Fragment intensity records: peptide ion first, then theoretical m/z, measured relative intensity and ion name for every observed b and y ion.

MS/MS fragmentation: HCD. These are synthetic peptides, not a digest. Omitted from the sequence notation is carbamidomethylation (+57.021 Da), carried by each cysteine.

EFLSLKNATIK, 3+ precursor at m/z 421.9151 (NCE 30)
147.113 34 y(1)
260.197 13 y(2)
337.713 21 y(6)^2
361.245 9 y(3)
394.255 21 y(7)^2
432.282 8 y(4)
437.771 100 y(8)^2
494.314 33 y(9)^2
546.325 34 y(5)
567.848 3 y(10)^2
674.420 48 y(6)
787.504 7 y(7)
874.536 8 y(8)

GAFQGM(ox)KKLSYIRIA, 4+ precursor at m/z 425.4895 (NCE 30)
129.066 37 b(2)
203.139 3 y(2)
236.666 2 y(4)^2
276.134 42 b(3)
359.240 36 y(3)
361.713 1 y(6)^2
418.255 2 y(7)^2
432.588 6 y(11)^3
472.324 48 y(4)
475.275 15 y(12)^3
482.303 7 y(8)^2
499.606 3 b(13)^3
524.297 97 y(13)^3
546.350 14 y(9)^2
547.976 7 y(14)^3
619.868 5 y(10)^2
635.388 31 y(5)
648.379 100 y(11)^2
712.408 20 y(12)^2
722.420 69 y(6)
835.504 35 y(7)
963.599 11 y(8)
1091.693 2 y(9)

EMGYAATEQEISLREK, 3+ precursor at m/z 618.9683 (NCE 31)
147.113 6 y(1)
261.090 5 b(2)
276.155 2 y(2)
318.112 2 b(3)
373.232 2 y(6)^2
432.257 6 y(3)
501.783 5 y(8)^2
545.341 5 y(4)
566.304 9 y(9)^2
616.828 38 y(10)^2
632.373 26 y(5)
652.346 66 y(11)^2
687.865 100 y(12)^2
745.457 15 y(6)
769.396 13 y(13)^2
797.907 52 y(14)^2
863.427 3 y(15)^2
874.499 17 y(7)
1002.558 14 y(8)
1131.600 8 y(9)
1232.648 6 y(10)
1303.685 2 y(11)

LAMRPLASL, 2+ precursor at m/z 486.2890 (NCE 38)
132.102 100 y(1)
185.128 45 b(2)
219.134 56 y(2)
285.165 6 b(5)^2
472.270 37 b(4)
500.308 14 y(5)
569.323 18 b(5)
656.409 6 y(6)
682.407 32 b(6)
753.444 45 b(7)
787.449 66 y(7)
840.476 32 b(8)
858.487 73 y(8)

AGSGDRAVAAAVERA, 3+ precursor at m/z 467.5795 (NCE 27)
129.066 18 b(2)
188.103 1 y(3)^2
216.098 4 b(3)
237.637 8 y(4)^2
246.156 6 y(2)
273.156 8 y(5)^2
308.146 4 b(7)^2
308.674 8 y(6)^2
357.680 8 b(8)^2
375.199 35 y(3)
393.199 12 b(9)^2
428.717 9 b(10)^2
464.236 3 b(11)^2
474.267 69 y(4)
507.296 5 y(10)^2
544.247 3 b(6)
545.304 80 y(5)
564.810 5 y(11)^2
593.320 33 y(12)^2
615.284 17 b(7)
616.341 52 y(6)
636.836 100 y(13)^2
656.342 8 b(14)^2
665.347 92 y(14)^2
687.378 43 y(7)
714.353 26 b(8)
785.390 27 b(9)
856.427 14 b(10)
927.464 6 b(11)

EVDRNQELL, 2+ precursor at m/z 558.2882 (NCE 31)
132.102 21 y(1)
229.118 6 b(2)
245.186 14 y(2)
371.678 6 b(6)^2
436.199 6 b(7)^2
500.246 6 b(4)
742.348 16 b(6)
871.390 100 b(7)
887.458 18 y(7)
984.474 16 b(8)

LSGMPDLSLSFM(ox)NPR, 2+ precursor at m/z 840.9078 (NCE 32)
175.119 5 y(1)
201.123 10 b(2)
258.145 72 b(3)
272.172 15 y(2)
386.215 9 y(3)
389.185 8 b(4)
484.237 1 y(8)^2
486.238 2 b(5)
533.250 10 y(4)
540.779 2 y(9)^2
601.265 4 b(6)
646.819 50 y(11)^2
680.318 18 y(5)
712.339 4 y(12)^2
714.349 2 b(7)
767.350 51 y(6)
801.381 2 b(8)
880.435 27 y(7)
967.467 51 y(8)
1080.551 23 y(9)
1195.578 15 y(10)
1292.630 100 y(11)
1480.692 3 y(13)

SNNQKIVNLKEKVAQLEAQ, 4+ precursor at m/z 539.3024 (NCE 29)
147.076 77 y(1)
202.082 26 b(2)
218.114 6 y(2)
316.125 4 b(3)
343.185 5 b(6)^2
392.719 5 b(7)^2
444.184 7 b(4)
449.741 9 b(8)^2
499.291 6 b(13)^3
506.283 9 b(9)^2
528.310 6 y(14)^3
565.656 6 b(15)^3
570.330 4 b(10)^2
572.279 5 b(5)
603.351 24 b(16)^3
646.365 49 b(17)^3
670.044 100 b(18)^3
685.363 26 b(6)
685.886 4 y(12)^2
698.899 7 b(12)^2
735.420 6 y(13)^2
748.433 10 b(13)^2
783.952 18 b(14)^2
784.431 28 b(7)
847.981 16 b(15)^2
898.474 12 b(8)
904.523 12 b(16)^2
969.044 5 b(17)^2
1011.558 12 b(9)

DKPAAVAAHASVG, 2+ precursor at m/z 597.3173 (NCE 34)
175.108 14 y(2)
244.129 57 b(2)
262.140 5 y(3)
333.177 5 y(4)
341.182 6 b(3)
412.219 5 b(4)
431.233 20 b(9)^2
466.751 25 b(10)^2
470.236 43 y(5)
475.756 83 y(11)^2
483.256 5 b(5)
510.267 25 b(11)^2
539.804 6 y(12)^2
541.273 18 y(6)
559.801 3 b(12)^2
582.325 5 b(6)
612.310 29 y(7)
653.362 3 b(7)
711.378 22 y(8)
724.399 11 b(8)
782.416 34 y(9)
853.453 29 y(10)
861.458 5 b(9)
932.495 14 b(10)
950.505 100 y(11)
1019.527 2 b(11)

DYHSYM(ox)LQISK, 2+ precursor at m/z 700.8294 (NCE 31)
147.113 30 y(1)
234.145 96 y(2)
279.098 2 b(2)
347.229 36 y(3)
407.147 15 b(6)^2
416.156 85 b(3)
463.689 9 b(7)^2
475.287 14 y(4)
503.188 24 b(4)
527.719 9 b(8)^2
561.784 100 y(9)^2
584.261 3 b(9)^2
588.372 14 y(5)
627.777 2 b(10)^2
643.316 20 y(10)^2
666.252 14 b(5)
735.407 11 y(6)
813.287 41 b(6)
898.470 25 y(7)
926.371 30 b(7)
985.502 75 y(8)
1054.430 40 b(8)
1122.561 9 y(9)
1167.514 14 b(9)
1254.546 3 b(10)